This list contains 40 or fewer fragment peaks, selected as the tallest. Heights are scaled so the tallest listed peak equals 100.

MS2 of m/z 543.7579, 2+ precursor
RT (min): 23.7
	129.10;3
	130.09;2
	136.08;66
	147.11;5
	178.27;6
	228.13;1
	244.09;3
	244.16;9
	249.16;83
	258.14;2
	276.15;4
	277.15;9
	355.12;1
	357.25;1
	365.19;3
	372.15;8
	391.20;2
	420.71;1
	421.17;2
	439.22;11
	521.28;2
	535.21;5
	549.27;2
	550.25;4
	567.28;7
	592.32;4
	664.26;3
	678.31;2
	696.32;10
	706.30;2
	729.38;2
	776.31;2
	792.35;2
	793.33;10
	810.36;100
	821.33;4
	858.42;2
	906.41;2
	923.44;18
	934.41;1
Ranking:
#1 YINEQYEK, high
Molecular formula: C49H71N11O17 | Intensity explained: 89% | Source protein: Neuronal-specific septin-3 (A0A2I3MWG7) | Location: 77-84 | Observed mass: 1085.501 Da
Peak identities:
	129.10;3 = y1-18
	130.09;2 = y1-17
	136.08;66 = Y immonium
	147.11;5 = y1
	178.27;6 = ?
	228.13;1 = ?
	244.09;3 = NE internal
	244.16;9 = ?
	249.16;83 = a2
	258.14;2 = y2-18
	276.15;4 = y2
	277.15;9 = b2
	355.12;1 = ?
	357.25;1 = ?
	365.19;3 = ?
	372.15;8 = NEQ internal
	391.20;2 = b3
	420.71;1 = ?
	421.17;2 = EQY internal
	439.22;11 = y3
	521.28;2 = ?
	535.21;5 = NEQY internal
	549.27;2 = y4-18
	550.25;4 = y4-17
	567.28;7 = y4
	592.32;4 = ?
	664.26;3 = ?
	678.31;2 = y5-18
	696.32;10 = y5
	706.30;2 = ?
	729.38;2 = ?
	776.31;2 = ?
	792.35;2 = y6-18
	793.33;10 = y6-17
	810.36;100 = y6
	821.33;4 = ?
	858.42;2 = ?
	906.41;2 = y7-17
	923.44;18 = y7
	934.41;1 = ?
Probably co-isolated: GAVEHAAAFGR (2+, m/z 543.28): b3 228.13 | y5 521.28 | y6 592.32 | y7 729.38 | y8 858.42

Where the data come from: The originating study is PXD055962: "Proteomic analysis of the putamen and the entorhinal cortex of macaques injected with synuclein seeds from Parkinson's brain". Baboons were injected in the striatum with small or large alpha-synuclein proteopathic seeds purified from Parkinson's disease brains to study prion-like spreading in primates. Proteomics of the putamen (local) and entorhinal cortex (distant) was performed to assess temporal and spatial responses to seed injection. Putamen and entorhinal cortex patches lysed in RIPA; 5 µg protein short SDS-PAGE, in-gel trypsin digestion, peptide extraction; label-free LC-MS/MS on Orbitrap Fusion Lumos. Conditions of this sample: organism: Papio (baboon). The proteins were cleaved with trypsin. The instrument in this experiment was Orbitrap Fusion Lumos; ions were fragmented by HCD.